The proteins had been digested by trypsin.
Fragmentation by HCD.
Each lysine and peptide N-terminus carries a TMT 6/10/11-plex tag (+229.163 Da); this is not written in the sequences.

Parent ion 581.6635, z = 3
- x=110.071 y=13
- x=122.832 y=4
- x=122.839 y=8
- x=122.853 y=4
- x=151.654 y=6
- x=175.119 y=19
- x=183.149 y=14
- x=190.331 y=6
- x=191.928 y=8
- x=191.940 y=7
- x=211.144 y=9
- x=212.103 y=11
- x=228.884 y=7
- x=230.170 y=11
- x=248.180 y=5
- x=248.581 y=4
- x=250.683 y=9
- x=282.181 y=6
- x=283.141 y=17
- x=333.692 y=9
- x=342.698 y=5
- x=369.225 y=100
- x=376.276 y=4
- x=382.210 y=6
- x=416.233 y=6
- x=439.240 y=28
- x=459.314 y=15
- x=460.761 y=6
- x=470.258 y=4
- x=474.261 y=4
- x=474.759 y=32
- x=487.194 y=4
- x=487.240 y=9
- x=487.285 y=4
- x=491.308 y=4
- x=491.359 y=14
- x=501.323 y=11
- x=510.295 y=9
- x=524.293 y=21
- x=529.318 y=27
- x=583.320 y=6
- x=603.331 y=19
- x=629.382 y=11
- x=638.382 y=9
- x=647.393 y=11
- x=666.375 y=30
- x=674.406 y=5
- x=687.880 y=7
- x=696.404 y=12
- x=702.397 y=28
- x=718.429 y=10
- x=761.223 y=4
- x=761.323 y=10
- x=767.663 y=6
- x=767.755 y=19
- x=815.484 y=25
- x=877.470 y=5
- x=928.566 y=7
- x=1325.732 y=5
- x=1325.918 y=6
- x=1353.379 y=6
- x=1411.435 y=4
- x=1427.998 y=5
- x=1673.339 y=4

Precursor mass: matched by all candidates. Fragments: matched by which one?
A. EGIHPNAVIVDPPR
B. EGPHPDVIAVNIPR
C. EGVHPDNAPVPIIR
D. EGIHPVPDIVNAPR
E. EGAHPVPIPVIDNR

A fits best. Matched b and y ions by option: 13 for A, 2 for B, 2 for C, 5 for D and 2 for E.

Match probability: 99%
What each peak is: imm H at 110.071 | y1+ at 175.119 | int. PN at 212.103 | tag ion at 230.170 | int. PNA at 283.141 | b4++ at 333.692 | y3+ at 369.225 | int. PNAV at 382.210 | b2+ at 416.233 | b6++ at 439.240 | b7++ at 474.759 | a3+ at 501.323 | b8++ at 524.293 | b3+ at 529.318 | y5+ at 583.320 | a4+ at 638.382 | b4+ at 666.375 | b11++ at 687.880 | y6+ at 696.404 | b6+ at 877.470